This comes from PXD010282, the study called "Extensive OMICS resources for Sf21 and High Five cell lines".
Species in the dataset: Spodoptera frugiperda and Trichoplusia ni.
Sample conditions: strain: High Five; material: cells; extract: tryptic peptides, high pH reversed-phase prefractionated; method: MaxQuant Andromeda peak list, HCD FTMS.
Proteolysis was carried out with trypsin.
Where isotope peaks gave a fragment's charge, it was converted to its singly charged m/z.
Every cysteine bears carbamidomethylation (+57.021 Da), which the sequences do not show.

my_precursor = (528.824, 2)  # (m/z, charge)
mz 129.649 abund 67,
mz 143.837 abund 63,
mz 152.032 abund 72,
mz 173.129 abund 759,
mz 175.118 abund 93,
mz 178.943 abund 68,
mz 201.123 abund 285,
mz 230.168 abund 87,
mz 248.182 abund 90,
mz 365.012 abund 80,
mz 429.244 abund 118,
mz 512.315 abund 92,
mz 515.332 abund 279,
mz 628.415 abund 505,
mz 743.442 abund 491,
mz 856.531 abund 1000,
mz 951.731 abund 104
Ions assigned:
175.118 → y1+ +R
515.332 → y4+ +LLN
628.415 → y5+ +I
743.442 → y6+ +D
856.531 → y7+ +L
201.123 → b2+ +SI
173.129 → a2+
Peptide call: SILDILLNR
Estimated confidence: firm, 99%
PTMs: none | Elemental formula: C47H85N13O14 | Organism: Trichoplusia ni | Residues whose order the peaks leave open: S1-I2, L6-N8